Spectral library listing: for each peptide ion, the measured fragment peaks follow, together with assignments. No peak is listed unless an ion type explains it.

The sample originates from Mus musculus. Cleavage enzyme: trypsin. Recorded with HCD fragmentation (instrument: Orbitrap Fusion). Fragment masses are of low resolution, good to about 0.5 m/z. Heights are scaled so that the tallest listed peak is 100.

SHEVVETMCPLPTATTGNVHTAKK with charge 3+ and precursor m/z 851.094
1638.93 (1%) "y16"
1536.91 (2%) "y15 iso1"
1535.95 (3%) "y15"
1326.75 (43%) "y13 iso1"
1325.78 (59%) "y13"
1307.74 (10%) "y13-H2O"
1229.64 (11%) "y12 iso1"
1228.63 (19%) "y12"
1227.58 (17%) "b11 iso1"
1226.60 (25%) "b11"
1164.39 (19%) "y22²⁺"
1128.69 (13%) "y11 iso1"
1127.66 (19%) "y11"
1057.64 (15%) "y10 iso1"
1056.63 (27%) "y10"
1050.30 (24%) "y20²⁺"
1017.45 (26%) "b9 iso1"
1016.45 (51%) "b9"
1000.73 (24%) "y19²⁺"
955.62 (17%) "y9"
914.56 (11%) "b8 iso1"
913.49 (16%) "b8"
854.57 (18%) "y8"
783.42 (8%) "b7 iso1"
782.48 (24%) "b7"
768.68 (25%) "y15²⁺"
764.45 (16%) "b7-H2O"
682.41 (7%) "b6 iso1"
681.43 (20%) "b6"
663.61 (100%) "y13²⁺"
654.63 (23%) "y13-H2O²⁺"
584.43 (12%) "y5"
564.58 (28%) "y11²⁺"
557.42 (27%) "b10²⁺"
553.34 (9%) "b5 iso1"
552.39 (22%) "b5"
508.75 (17%) "b9²⁺"
457.31 (6%) "b8²⁺"
454.30 (9%) "b4 iso1"
453.29 (33%) "b4"
447.40 (11%) "y4"
355.17 (13%) "b3 iso1"
354.20 (50%) "b3"
346.25 (6%) "y3"
336.18 (7%) "b3-H2O"
225.15 (42%) "b2"
147.11 (7%) "y1"
129.18 (15%) "y1-H2O"
Chance of being right: 99%

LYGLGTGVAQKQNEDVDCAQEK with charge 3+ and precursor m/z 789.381
1407.64 (6%) "y12 iso1"
1406.55 (6%) "y12"
1389.72 (3%) "y12-NH3"
1279.53 (7%) "y11 iso1"
1278.55 (16%) "y11"
1261.49 (9%) "y11-NH3"
1151.53 (10%) "y10 iso1"
1150.47 (17%) "y10"
1127.31 (23%) "y21²⁺"
1045.74 (100%) "y20²⁺"
1036.66 (37%) "y20-H2O²⁺ or y9"
1017.27 (19%) "y19²⁺"
960.70 (98%) "y18²⁺"
932.20 (31%) "y17²⁺"
881.70 (41%) "y16²⁺"
872.52 (12%) "y16-H2O²⁺"
803.57 (32%) "y14²⁺"
783.49 (20%) "prec-H2O³⁺"
761.38 (39%) "b8"
693.27 (21%) "y6"
578.31 (19%) "y5"
475.22 (15%) "y4"
419.30 (22%) "a4"
334.19 (57%) "b3"
277.13 (34%) "b2"
276.13 (9%) "y2"
249.19 (71%) "a2"
147.08 (13%) "y1"
136.06 (57%) "Imm-Y"
129.12 (35%) "y1-H2O"
Chance of being right: 99%

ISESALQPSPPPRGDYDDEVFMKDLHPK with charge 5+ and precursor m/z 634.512
1172.28 (7%) "y20²⁺"
1128.83 (21%) "y19²⁺"
1080.24 (11%) "y18²⁺"
1015.58 (13%) "y8"
868.55 (10%) "y7"
851.51 (17%) "y7-NH3"
814.32 (57%) "y21³⁺"
781.97 (22%) "y20³⁺"
753.03 (100%) "y19³⁺"
720.66 (18%) "y18³⁺"
631.36 (75%) "prec-H2O⁵⁺"
609.17 (39%) "y5"
601.33 (14%) "b6"
583.36 (8%) "b6-H2O"
508.52 (13%) "y8²⁺"
494.34 (14%) "y4"
489.24 (7%) "b5 iso1"
488.25 (28%) "b5"
470.24 (20%) "b5-H2O"
460.31 (9%) "a5"
381.19 (5%) "y3"
244.19 (48%) "y2"
226.15 (10%) "y2-H2O"
201.12 (8%) "b2"
136.13 (9%) "Imm-Y"
129.14 (19%) "y1-H2O"
Chance of being right: 99%

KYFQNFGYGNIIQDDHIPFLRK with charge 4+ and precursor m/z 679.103
1382.80 (2%) "y11 iso1"
1381.77 (3%) "y11"
1333.80 (2%) "b11 iso1"
1332.71 (2%) "b11"
1269.76 (8%) "y10 iso1"
1268.68 (9%) "y10"
1220.55 (13%) "b10 iso1"
1219.55 (14%) "b10"
1141.57 (7%) "y9 iso1"
1140.65 (10%) "y9"
1106.64 (5%) "b9 iso1"
1105.56 (9%) "b9"
1049.55 (7%) "b8 iso1"
1048.51 (9%) "b8"
1027.59 (10%) "b17²⁺"
1025.60 (8%) "y8"
943.76 (44%) "y16²⁺"
886.45 (21%) "b7 iso1"
885.51 (32%) "b7"
833.72 (66%) "y14²⁺"
805.20 (26%) "y13²⁺"
773.57 (11%) "y6"
748.23 (32%) "y12²⁺"
691.62 (100%) "y11²⁺"
661.49 (38%) "y5 iso1"
660.48 (92%) "y5"
635.08 (38%) "y10²⁺"
570.88 (15%) "y9²⁺"
567.27 (9%) "b4"
513.48 (7%) "y8²⁺"
443.30 (7%) "b7²⁺"
439.25 (9%) "b3"
414.77 (6%) "b6²⁺"
341.26 (10%) "b5²⁺"
285.18 (9%) "y2-H2O"
136.04 (67%) "Imm-Y"
129.09 (22%) "y1-H2O"
120.25 (32%) "Imm-F"
Chance of being right: 99%

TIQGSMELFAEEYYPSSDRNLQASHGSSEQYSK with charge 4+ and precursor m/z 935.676
1497.31 (2%) "y26²⁺"
1440.89 (11%) "y25²⁺"
1367.41 (30%) "y24²⁺"
1331.81 (22%) "y23²⁺"
1267.29 (17%) "y22²⁺"
1202.83 (32%) "y21²⁺"
1133.41 (23%) "y30³⁺"
1121.20 (33%) "y20²⁺"
1039.74 (100%) "y19²⁺"
998.82 (18%) "y26³⁺"
961.11 (59%) "y25³⁺"
912.04 (41%) "y24³⁺"
888.44 (23%) "y23³⁺"
802.34 (16%) "y21³⁺"
719.39 (6%) "a7"
693.63 (20%) "y19³⁺"
591.07 (3%) "y11²⁺"
511.97 (3%) "y9²⁺"
443.21 (4%) "y8²⁺"
343.26 (10%) "b3"
215.11 (22%) "b2"
187.18 (85%) "a2"
147.17 (6%) "y1"
136.08 (19%) "Imm-Y"
129.09 (7%) "y1-H2O"
Chance of being right: 99%

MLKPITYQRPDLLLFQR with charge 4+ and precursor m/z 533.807
1001.61 (4%) "y8"
880.71 (60%) "y14²⁺"
832.17 (14%) "y13²⁺"
785.67 (30%) "b13²⁺"
775.64 (34%) "y12²⁺"
729.11 (75%) "b12²⁺"
725.11 (48%) "y11²⁺"
672.59 (53%) "b11²⁺"
663.60 (17%) "b11-H2O²⁺"
643.58 (27%) "y10²⁺"
587.43 (23%) "y14³⁺"
564.31 (31%) "y4 iso1"
563.36 (81%) "y4"
451.33 (24%) "y3 iso1"
450.28 (100%) "y3"
448.75 (9%) "b11³⁺"
433.26 (7%) "y3-NH3"
373.22 (8%) "b3"
343.06 (5%) "b6²⁺"
303.20 (24%) "y2"
286.17 (10%) "y2-NH3"
227.21 (20%) "b2-H2O"
217.14 (30%) "a2"
175.08 (26%) "y1"
136.11 (22%) "Imm-Y"
Chance of being right: 99%